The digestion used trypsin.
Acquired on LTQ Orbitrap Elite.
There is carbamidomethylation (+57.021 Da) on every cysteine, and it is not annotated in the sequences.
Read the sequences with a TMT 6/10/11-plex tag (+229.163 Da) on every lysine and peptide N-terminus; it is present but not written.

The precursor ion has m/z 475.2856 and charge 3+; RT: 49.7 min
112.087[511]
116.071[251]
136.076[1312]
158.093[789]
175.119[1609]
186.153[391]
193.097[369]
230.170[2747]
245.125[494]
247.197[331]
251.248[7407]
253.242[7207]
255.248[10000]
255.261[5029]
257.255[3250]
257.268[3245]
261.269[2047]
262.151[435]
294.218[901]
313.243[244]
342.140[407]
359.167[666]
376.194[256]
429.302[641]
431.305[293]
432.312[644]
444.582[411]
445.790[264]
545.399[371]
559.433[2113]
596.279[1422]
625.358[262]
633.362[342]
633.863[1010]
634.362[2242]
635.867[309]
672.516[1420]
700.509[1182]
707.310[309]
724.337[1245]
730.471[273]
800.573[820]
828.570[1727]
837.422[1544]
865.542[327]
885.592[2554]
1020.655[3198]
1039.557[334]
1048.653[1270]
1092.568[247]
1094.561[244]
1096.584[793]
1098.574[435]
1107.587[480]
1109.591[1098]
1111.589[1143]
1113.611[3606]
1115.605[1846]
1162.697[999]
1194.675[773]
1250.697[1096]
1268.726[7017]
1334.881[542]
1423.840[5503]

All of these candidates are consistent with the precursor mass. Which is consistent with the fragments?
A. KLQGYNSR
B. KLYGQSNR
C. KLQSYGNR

A
The counts of b and y ions that match are 12 for A, 8 for B and 8 for C.

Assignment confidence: near certain, 99%
Marked peaks:
1423.84  prec
1020.66  a5
230.17  tag ion
885.59  b4
559.43  a1
828.57  b3
175.12  y1
837.42  y7
596.28  y5
672.52  a2
136.08  imm Y
1048.65  b5
724.34  y6
700.51  b2
1162.70  b6
294.22  b1^2
800.57  a3
158.09  y1-NH3
359.17  y3-NH3
112.09  imm R-NH3
245.13  y2-NH3
262.15  y2
707.31  y6-NH3
376.19  y3